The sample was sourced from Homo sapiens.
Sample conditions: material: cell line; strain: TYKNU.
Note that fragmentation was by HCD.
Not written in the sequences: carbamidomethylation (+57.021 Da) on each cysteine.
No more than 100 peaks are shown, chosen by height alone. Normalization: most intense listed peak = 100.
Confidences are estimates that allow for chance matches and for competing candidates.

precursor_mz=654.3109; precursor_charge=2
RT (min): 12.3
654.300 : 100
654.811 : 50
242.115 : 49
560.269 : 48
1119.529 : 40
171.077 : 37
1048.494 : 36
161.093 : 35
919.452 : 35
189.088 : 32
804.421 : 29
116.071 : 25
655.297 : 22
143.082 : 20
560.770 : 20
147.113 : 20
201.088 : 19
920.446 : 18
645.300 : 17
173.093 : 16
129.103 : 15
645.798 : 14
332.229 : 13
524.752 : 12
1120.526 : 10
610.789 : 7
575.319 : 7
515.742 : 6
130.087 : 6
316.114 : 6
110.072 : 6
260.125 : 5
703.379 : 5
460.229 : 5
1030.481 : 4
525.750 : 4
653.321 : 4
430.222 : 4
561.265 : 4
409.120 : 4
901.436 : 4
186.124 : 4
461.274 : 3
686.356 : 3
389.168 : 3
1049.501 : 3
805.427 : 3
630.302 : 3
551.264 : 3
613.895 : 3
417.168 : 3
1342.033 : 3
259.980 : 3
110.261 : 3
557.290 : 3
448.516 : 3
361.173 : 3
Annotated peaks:
y1+ +K	147.113
y3+ +GK	332.229
y4+ +E	461.274
y5+ +N	575.319
y6+ +Q	703.379
y7+ +T	804.421
y8+ +D	919.452
y8++	460.229
y9+ +E	1048.494
y9++	524.752
y10+ +A	1119.529
y10++	560.269
y11++ +T	610.789
b2+ +ST	189.088
b3+ +A	260.125
b4+ +E	389.168
y1-H2O+	129.103
y1-NH3+	130.087
y6-NH3+	686.356
y8-H2O+	901.436
y9-H2O+	1030.481
y9-H2O++	515.742
y10-H2O++	551.264
b2-H2O+	171.077
b3-H2O+	242.115
a2+	161.093
a4+	361.173
prec-H2O++	645.300
int TA	173.093
int GK	186.124
int AE	201.088
int AED	316.114
y10++ M+1	560.770
prec-H2O++ M+1	645.798
y7+ M+1	805.427
y9+ M+1	1049.501
y10+ M+1	1120.526
ID: STAEDTQNEGKK [99%]
PTMs: none
Theoretical neutral mass: 1306.6001 Da
Intensity explained: 67%
From protein: Translation initiation factor IF-3, mitochondrial (MTIF3, Q9H2K0)
Protein positions: 56-67
Protein's organism: Homo sapiens
Precursor neutral mass: 1306.607 Da
Residues whose order the peaks leave open: G10-K11